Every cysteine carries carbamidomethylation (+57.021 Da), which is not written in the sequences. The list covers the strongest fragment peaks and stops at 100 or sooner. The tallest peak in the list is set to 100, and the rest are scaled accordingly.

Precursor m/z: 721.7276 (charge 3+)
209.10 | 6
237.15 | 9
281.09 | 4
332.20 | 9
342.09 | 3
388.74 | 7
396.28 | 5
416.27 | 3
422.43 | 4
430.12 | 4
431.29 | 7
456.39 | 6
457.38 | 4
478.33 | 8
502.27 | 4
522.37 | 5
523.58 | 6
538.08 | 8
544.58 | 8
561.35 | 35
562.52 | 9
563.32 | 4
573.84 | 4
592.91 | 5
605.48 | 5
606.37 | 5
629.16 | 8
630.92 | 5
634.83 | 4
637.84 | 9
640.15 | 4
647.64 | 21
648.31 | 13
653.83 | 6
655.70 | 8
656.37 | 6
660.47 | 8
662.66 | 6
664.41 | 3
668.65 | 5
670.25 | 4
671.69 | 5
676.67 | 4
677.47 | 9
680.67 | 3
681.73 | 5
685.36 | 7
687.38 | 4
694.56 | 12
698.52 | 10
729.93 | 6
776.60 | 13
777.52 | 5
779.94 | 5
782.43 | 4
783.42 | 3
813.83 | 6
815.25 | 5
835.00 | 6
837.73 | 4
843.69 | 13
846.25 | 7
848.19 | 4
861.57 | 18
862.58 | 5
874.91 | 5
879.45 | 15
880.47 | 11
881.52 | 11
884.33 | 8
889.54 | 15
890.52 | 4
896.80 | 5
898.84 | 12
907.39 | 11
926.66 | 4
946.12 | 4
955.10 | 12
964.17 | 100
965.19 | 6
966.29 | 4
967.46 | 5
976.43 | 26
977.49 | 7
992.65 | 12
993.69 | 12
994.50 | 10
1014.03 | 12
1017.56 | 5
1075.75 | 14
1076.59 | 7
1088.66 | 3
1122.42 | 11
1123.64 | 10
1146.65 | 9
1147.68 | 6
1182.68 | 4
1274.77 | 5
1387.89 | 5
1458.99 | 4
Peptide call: HVLQGAVALQAVDYHSSLVR 99%
Modifications: none | Molecular formula: C96H155N29O28 | Mass error: +0.6 ppm | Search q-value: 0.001 | Residues the ladder does not order: S16-R20
Peak assignments:
237.15	b2+
332.20	b3-H2O+
456.39	y4-H2O+
478.33	b4+
561.35	y5+
562.52	y5+ isotope
606.37	b6+
637.84	y11++
677.47	a7+
694.56	y12++
698.52	y6+
776.60	b8+
777.52	b8+ isotope
815.25	y15++
843.69	y16++
861.57	y7+
862.58	y7+ isotope
889.54	b9+
890.52	b9+ isotope
907.39	y17++
955.10	y18-H2O++
964.17	y18++
976.43	y8+
977.49	y8+ isotope
1014.03	y19++
1017.56	b10+
1075.75	y9+
1076.59	y9+ isotope
1088.66	b11+
1146.65	y10+
1147.68	y10+ isotope
1274.77	y11+
1387.89	y12+
1458.99	y13+

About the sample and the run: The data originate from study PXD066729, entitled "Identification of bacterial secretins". Sample details: organism: Microcoleus autumnalis (Phormidium autumnale); material: cell envelope. For digestion, trypsin was used. MS/MS on LTQ Orbitrap Elite, fragmentation by CID. Fragment tolerance: 0.5 m/z.